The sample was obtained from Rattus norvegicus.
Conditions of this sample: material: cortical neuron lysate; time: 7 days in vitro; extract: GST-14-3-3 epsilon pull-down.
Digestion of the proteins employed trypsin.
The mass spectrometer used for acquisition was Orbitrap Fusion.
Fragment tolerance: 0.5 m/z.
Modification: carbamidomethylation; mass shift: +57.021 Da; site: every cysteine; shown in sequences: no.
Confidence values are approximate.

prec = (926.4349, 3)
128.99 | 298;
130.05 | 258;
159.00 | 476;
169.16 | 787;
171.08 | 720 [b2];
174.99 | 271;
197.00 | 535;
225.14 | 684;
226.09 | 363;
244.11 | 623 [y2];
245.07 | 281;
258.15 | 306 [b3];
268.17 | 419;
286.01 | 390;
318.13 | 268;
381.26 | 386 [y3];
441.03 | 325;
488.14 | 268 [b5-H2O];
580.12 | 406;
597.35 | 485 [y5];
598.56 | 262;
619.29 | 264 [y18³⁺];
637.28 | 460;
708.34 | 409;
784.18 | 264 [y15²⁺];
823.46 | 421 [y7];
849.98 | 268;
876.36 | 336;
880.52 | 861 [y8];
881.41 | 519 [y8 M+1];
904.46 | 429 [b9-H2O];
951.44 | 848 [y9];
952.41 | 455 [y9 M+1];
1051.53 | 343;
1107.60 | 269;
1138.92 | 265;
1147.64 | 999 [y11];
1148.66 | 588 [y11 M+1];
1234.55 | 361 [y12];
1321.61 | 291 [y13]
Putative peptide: LGSTFSLDTSTTMNSSPVAGPESEHPK
Probability: 90%
Formula: C117H185N31O45S
Error: -1.2 ppm
Backbone bonds with an ion: 13 of 26
Organism: Rattus norvegicus
Residues the ladder does not order: L1-G2, T4-T9, S10-T12, M13-N14, P17-V18, P21-E22, S23-E24, P26-K27